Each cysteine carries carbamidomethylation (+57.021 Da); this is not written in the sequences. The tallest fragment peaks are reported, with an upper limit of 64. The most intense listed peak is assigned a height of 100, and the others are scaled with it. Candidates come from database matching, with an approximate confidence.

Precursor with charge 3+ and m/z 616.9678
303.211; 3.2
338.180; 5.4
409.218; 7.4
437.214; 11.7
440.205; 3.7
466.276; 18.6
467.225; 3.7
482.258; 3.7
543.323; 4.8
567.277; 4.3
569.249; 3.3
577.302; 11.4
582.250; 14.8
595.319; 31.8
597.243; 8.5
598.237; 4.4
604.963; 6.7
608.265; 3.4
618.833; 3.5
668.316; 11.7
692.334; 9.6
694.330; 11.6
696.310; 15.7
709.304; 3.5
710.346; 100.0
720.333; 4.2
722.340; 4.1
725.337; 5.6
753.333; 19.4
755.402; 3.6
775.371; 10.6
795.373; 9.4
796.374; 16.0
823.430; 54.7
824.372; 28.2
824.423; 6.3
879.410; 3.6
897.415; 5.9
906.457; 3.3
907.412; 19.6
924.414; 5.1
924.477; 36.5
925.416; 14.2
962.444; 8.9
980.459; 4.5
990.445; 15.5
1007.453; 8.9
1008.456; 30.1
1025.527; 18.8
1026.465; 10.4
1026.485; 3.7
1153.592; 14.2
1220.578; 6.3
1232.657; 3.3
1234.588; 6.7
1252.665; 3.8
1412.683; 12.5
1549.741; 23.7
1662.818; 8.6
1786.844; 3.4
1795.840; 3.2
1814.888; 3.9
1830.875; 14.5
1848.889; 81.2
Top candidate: GELHCVGATTLDEYRK
Conf.: 99%
Modified residues: only the fixed ones
Calculated monoisotopic mass: 1847.8836 Da
Precursor mass error: -1.1 ppm
Intensity explained: 74%
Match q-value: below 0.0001
Species: Caulobacter vibrioides
Residues the ladder does not order: G1-E2, R15-K16
Peak annotations: 710.346 y(5)+; 1848.889 parent+; 823.430 y(6)+; 924.477 y(7)+; 595.319 y(4)+; 1008.456 b(10)-H2O+; 824.372 b(8)+; 1549.741 y(13)+; 907.412 b(9)-H2O+; 753.333 b(7)+; 1025.527 y(8)+; 466.276 y(3)+; 796.374 a(8)+; 696.310 b(6)+; 925.416 b(9)+; 1153.592 y(10)+; 1412.683 y(12)+; 668.316 a(6)+; 437.214 b(4)+; 775.371 y(13)++; 1026.465 b(10)+; 692.334 y(5)-H2O+; 1662.818 y(14)+; 597.243 b(5)+; 409.218 a(4)+; 725.337 a(7)+; 569.249 a(5)+; 303.211 y(2)+

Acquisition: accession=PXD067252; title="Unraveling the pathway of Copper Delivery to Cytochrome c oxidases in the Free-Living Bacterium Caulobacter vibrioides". Organism: Caulobacter vibrioides NA1000. Experimental condition: strain: NA1000; material: whole cells. Enzyme used for proteolysis: trypsin. Recorded on timsTOF Pro.